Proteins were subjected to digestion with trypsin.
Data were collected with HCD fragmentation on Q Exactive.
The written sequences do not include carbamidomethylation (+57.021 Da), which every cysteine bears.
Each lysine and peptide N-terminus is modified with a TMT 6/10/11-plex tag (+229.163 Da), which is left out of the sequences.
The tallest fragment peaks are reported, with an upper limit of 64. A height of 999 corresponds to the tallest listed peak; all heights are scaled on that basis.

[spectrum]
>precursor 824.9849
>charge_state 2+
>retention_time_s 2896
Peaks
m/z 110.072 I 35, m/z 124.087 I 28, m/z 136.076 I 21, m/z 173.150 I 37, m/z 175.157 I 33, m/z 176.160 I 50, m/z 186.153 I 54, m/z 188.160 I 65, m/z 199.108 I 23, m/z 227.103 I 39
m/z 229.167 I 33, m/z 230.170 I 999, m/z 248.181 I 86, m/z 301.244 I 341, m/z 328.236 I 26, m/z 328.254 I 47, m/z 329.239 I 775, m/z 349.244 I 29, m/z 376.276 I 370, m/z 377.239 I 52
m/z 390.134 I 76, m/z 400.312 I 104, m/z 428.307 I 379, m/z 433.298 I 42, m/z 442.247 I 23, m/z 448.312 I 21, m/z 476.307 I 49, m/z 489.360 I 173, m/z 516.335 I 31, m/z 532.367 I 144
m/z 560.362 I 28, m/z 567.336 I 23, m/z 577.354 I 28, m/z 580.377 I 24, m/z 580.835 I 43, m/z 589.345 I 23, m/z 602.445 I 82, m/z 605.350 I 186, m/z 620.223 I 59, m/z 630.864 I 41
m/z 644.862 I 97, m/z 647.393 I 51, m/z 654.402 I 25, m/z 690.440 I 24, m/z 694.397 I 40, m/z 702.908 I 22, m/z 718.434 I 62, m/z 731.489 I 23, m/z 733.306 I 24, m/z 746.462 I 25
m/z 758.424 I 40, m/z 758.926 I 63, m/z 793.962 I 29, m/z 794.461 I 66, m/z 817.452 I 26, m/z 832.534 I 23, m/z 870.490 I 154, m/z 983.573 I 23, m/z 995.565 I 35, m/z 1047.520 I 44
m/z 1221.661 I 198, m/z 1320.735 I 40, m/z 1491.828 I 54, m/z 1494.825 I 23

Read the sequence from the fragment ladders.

The precursor ion (m/z 824.9849, charge 2+) has a neutral mass of 1647.955 Da.

y ions read from the C-terminal end; the starting point is water plus a proton (19.018):
y1 376.276: +357.258 = K(+229.16)
y2 489.360: +113.084 = L/I
y3 602.445: +113.085 = L/I
y4 731.489: +129.044 = E
y5 832.534: +101.045 = T
y6 995.565: +163.031 = M(+31.99)
y8 1221.661: +226.096 = tentatively E + P, order unknown
y9 1320.735: +99.074 = V
What is left from the last y ion to MH+: 328.23 = V with the terminal +229.16

b fragments, read from the N-terminus, starting with one proton (1.007):
b1 329.239: +328.232 = V with the terminal +229.16
b2 428.307: +99.068 = V
b4 654.402: +226.095 = tentatively E + P, order unknown
b(n) 1047.520: +393.118 = a gap of unknown composition
MH+ minus water minus the last b ion: 583.43 = a gap of unknown composition

That gives VV{226.095}M[Dioxidation]TELLK; these steps do not settle the rest. Each L may be isoleucine.

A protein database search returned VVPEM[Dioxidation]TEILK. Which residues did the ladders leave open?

226.095: PE, 226.095 by calculation
Total: 1647.952 Da calculated, 1647.955 Da from the precursor.

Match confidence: fairly high, 90%
Marked peaks:
230.170 → cleaved tag
329.239 → b1+
428.307 → b2+
376.276 → y1+
301.244 → a1+
1221.661 → y8+
489.360 → y2+
400.312 → a2+
602.445 → y3+
390.134 → internal-PEM[Dioxidation]
620.223 → internal-PEM[Dioxidation]TE
1047.520 → b7+
1320.735 → y9+
227.103 → internal-PE
995.565 → y6+
654.402 → b4+
733.306 → internal-PEM[Dioxidation]TEI
731.489 → y4+
832.534 → y5+
199.108 → internal-PE-CO